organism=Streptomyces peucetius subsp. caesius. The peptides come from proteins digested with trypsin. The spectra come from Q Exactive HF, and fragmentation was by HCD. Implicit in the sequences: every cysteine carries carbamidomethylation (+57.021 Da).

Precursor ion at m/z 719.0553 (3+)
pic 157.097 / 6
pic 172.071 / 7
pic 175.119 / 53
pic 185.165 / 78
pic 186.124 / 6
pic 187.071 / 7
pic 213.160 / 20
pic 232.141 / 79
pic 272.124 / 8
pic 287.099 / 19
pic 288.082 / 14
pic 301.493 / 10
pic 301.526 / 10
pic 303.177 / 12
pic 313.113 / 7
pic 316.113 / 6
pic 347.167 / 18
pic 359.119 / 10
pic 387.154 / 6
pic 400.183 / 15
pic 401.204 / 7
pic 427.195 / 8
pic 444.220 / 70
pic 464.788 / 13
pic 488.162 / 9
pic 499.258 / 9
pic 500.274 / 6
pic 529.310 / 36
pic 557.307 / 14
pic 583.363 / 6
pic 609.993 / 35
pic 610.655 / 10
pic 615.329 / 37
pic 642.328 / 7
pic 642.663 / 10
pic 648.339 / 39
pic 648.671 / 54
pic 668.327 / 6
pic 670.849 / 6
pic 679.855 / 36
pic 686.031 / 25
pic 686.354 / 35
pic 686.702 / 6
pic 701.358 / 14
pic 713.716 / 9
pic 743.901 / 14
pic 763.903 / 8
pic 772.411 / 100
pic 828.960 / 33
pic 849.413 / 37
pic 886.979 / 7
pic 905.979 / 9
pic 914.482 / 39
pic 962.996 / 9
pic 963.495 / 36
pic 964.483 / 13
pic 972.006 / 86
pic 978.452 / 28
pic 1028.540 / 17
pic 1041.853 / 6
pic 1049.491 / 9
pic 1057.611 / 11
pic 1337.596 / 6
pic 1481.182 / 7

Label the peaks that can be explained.
| m/z | ion |
|---|---|
| 175.119 | y1 |
| 464.788 | y9^2 |
| 1057.611 | y10 |
| 529.310 | y10^2 |
| 615.329 | y12^2 |
| 679.855 | y13^2 |
| 743.901 | y14^2 |
| 772.411 | y15^2 |
| 828.960 | y16^2 |
| 914.482 | y18^2 |
| 609.993 | y18^3 |
| 972.006 | y19^2 |
| 648.339 | y19^3 |
| 1028.540 | y20^2 |
| 686.031 | y20^3 |
| 213.160 | b2 |
| 583.363 | y5-NH3 |
| 670.849 | y13-H2O^2 |
| 763.903 | y15-NH3^2 |
| 905.979 | y18-NH3^2 |
| 962.996 | y19-H2O^2 |
| 963.495 | y19-NH3^2 |
| 185.165 | a2 |
| 157.097 | int. GV |
| 172.071 | int. GN |
| 186.124 | int. GK |
| 187.071 | int. EG |
| 287.099 | int. DGN |
| 316.113 | int. DEA |
| 400.183 | int. LDGN |
| 648.671 | y19^3 M+1 |

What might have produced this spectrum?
{"VLDGNLGKEGDEATGVAVVRR": "99%"}